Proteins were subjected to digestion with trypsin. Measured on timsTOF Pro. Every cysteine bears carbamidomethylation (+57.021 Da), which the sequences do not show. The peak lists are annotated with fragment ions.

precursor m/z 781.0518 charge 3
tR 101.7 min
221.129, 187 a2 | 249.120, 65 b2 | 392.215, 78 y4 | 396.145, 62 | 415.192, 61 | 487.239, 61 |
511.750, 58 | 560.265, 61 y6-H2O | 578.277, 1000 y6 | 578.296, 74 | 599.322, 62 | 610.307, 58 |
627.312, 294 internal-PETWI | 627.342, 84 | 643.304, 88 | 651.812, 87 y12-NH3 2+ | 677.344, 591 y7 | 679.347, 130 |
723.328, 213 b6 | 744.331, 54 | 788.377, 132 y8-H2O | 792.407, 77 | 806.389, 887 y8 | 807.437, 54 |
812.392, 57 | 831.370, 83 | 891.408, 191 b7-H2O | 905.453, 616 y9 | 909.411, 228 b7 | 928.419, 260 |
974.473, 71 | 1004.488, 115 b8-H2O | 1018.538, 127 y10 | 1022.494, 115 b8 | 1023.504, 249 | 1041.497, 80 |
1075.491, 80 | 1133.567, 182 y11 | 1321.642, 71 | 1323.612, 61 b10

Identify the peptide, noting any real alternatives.
1. TFFPETWIWDLVEVGESGTK (confident)

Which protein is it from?
Alpha-2-macroglobulin-like (LOC116038988, A0A8C9XM70, Sander lucioperca), residues 744 to 763; number of other genes with the same peptide: 10.